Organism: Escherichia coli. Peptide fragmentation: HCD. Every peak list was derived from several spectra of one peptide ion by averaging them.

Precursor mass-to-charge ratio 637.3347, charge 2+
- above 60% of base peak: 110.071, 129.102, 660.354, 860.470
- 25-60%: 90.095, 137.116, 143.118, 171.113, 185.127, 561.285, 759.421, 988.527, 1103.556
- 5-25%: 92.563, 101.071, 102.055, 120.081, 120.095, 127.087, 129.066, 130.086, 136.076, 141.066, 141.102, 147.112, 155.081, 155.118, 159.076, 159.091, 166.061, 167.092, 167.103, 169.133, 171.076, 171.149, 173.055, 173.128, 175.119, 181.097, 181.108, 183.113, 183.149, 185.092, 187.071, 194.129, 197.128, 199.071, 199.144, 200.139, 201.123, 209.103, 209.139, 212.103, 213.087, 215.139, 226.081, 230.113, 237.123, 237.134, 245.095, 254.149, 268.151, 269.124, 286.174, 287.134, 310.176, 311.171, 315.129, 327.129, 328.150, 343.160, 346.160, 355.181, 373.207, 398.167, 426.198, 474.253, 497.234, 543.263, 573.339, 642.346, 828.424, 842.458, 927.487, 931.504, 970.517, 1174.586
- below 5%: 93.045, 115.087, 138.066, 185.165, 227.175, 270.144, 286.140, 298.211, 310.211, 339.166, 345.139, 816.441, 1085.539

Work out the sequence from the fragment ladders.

The precursor's neutral mass is 1272.655 Da, given m/z 637.3347 and charge 2+.

y ladder, starting at 19.018 for water plus a proton, read from the C-terminus:
y1 185.127: +166.109 = R(+10.01)
y2 286.174: +101.047 = T
y3 373.207: +87.033 = S
y4 474.253: +101.046 = T
y5 561.285: +87.032 = S
y6 660.354: +99.069 = V
y7 759.421: +99.067 = V
y8 860.470: +101.049 = T
y9 931.504: +71.034 = A
y11 1103.556: +172.052 = a gap that may be D + G (this step gives no order)
y12 1174.586: +71.030 = A
MH+ - last y ion: 99.08 = V

The b-ion series, read from the N-terminus, with a start of 1.007 (one proton):
b2 171.113: +170.106 = a gap that may be A + V, or G + L/I (this step gives no order)
b3 286.140: +115.027 = D
b4 343.160: +57.020 = G

Matched to VADGATVVSTSTR(+10.01), 1272.655 Da calc.

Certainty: almost certain, 99%
Identified fragments:
143.118 → a2
171.113 → b2
185.127 → y1
212.103 → int(GAT-H2O)
230.113 → int(GAT)
286.140 → b3
286.174 → y2
315.129 → int(ADGA)
343.160 → b4
345.139 → int(DGAT)
373.207 → y3
474.253 → y4
497.234 → b6-H2O
561.285 → y5
642.346 → y6-H2O
660.354 → y6
759.421 → y7
842.458 → y8-H2O
860.470 → y8
931.504 → y9
1085.539 → y11-H2O
1103.556 → y11
1174.586 → y12